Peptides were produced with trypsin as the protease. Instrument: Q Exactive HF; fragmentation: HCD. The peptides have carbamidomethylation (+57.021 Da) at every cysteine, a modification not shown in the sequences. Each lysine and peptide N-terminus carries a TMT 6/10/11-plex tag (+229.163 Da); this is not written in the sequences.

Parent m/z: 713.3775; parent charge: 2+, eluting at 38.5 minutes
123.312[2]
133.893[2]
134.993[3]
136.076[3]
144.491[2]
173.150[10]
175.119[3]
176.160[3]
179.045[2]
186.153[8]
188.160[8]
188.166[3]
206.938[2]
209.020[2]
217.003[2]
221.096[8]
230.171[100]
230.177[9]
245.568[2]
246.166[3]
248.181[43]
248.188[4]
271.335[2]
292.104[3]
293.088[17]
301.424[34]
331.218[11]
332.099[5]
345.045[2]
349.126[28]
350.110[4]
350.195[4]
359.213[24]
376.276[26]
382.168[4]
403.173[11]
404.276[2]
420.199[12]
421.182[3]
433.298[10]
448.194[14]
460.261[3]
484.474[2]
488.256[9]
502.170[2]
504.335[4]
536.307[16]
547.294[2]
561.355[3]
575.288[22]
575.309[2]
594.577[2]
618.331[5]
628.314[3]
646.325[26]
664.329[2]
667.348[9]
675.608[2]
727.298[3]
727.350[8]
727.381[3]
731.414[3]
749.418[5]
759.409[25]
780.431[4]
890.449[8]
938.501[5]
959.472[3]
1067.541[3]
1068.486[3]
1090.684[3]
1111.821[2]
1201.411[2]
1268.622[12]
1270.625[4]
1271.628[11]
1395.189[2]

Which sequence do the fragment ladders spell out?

The neutral mass is 1424.740 Da for the 2+ precursor at m/z 713.3775.

y ladder from the C-terminus, baseline water + proton = 19.018:
y1 376.276: +357.258 = K(+229.16)
y2 536.307: +160.031 = C(+57.02)
y3 667.348: +131.041 = M
y4 780.431: +113.083 = L/I
y6 938.501: +158.070 = a gap that fits A + S, or G + T (order open)
y7 1067.541: +129.040 = E
Last y ion to MH+: 358.21 = E with the terminal +229.16

b ions read from the N-terminal end; the starting point is a proton (1.007):
b1 359.213: +358.206 = E with the terminal +229.16
b2 488.256: +129.043 = E
b3 575.288: +87.032 = S
b4 646.325: +71.037 = A
b5 759.409: +113.084 = L/I
b6 890.449: +131.040 = M
From the last b ion up to MH+ less water: 517.29 = a gap that fits C(+57.02) + K(+229.16) (order open)

The matching sequence is EESALMCK, which has a calculated mass of 1424.741 Da. Note that the steps do not separate L from I.

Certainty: 99%
Assigned peaks:
* 376.28 = y1 +K
* 536.31 = y2 +C
* 667.35 = y3 +M
* 780.43 = y4 +L
* 938.50 = y6 +SA
* 1067.54 = y7 +E
* 359.21 = b1 +E
* 488.26 = b2 +E
* 575.29 = b3 +S
* 646.33 = b4 +A
* 759.41 = b5 +L
* 890.45 = b6 +M
* 628.31 = b4-H2O
* 331.22 = a1
* 460.26 = a2
* 547.29 = a3
* 618.33 = a4
* 731.41 = a5
* 230.17 = whole tag